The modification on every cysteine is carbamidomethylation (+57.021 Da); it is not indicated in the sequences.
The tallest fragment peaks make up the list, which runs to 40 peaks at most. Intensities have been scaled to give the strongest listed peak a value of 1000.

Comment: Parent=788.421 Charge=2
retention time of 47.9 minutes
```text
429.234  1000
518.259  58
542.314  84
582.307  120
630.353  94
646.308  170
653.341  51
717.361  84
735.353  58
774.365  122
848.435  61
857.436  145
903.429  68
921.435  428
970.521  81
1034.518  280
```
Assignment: WAM[Oxidation]LGAAGFIIPEAL
Assignment confidence: toss-up
Not ruled out: W[Oxidation]AMLGAAGFIIPEAL (long shot)
Fragment annotation, taking the likeliest candidate:
mz,ion
429.234,y4
542.314,y5
582.307,b6-CH4SO
646.308,b6
653.341,b7-CH4SO
774.365,b8
857.436,b9-CH4SO
903.429,b9-H2O
921.435,b9
970.521,b10-CH4SO
1034.518,b10

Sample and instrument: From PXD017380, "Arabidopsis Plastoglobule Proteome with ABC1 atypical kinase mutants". The sample was taken from Arabidopsis thaliana. Conditions of this sample: strain: Col-0; time: 2.5 weeks growth; medium: soil, 16 hour photoperiod. Digest: trypsin. Source instrument: Q Exactive.